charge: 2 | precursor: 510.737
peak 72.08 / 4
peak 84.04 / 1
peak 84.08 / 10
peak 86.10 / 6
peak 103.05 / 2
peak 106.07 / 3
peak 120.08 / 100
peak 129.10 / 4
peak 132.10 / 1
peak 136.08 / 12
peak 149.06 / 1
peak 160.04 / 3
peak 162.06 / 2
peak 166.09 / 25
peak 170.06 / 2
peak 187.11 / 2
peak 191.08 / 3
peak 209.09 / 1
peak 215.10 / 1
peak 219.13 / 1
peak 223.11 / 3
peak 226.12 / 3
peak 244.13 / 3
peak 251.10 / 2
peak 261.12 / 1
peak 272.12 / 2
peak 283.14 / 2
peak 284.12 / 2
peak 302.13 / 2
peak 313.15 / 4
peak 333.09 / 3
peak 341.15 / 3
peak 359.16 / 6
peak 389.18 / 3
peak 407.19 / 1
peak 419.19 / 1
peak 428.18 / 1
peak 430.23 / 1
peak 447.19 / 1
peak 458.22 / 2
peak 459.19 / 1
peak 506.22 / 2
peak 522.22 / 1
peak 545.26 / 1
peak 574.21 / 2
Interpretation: DKDVSYFF [99%]
PTMs: none | Bond coverage: 6 of 7 | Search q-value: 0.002 | Protein's organism: Plasmodium falciparum | Precursor neutral mass: 1019.459 Da | Termini: one end was not made by the enzyme
Labelled peaks: 72.08 (immonium V), 84.08 (immonium K-NH3), 120.08 (immonium F), 136.08 (immonium Y), 166.09 (y1), 187.11 (internal VS), 215.10 (internal DV), 223.11 (internal SY-CO), 226.12 (b2-H2O), 244.13 (b2), 251.10 (internal SY), 284.12 (internal DVS-H2O), 302.13 (internal DVS), 313.15 (y2), 341.15 (b3-H2O), 359.16 (b3), 419.19 (b7-H2O(2+)), 430.23 (a4), 458.22 (b4), 545.26 (b5)

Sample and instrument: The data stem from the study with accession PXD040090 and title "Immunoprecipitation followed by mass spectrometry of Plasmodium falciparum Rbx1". Sample source (organism): Plasmodium falciparum 3D7. Experimental condition: treatment: Myc-Trap immunoprecipitation; extract: anti-Myc immunoprecipitate eluate. The proteins underwent trypsin digestion. For these measurements the instrument was Q Exactive HF and fragmentation was done by HCD.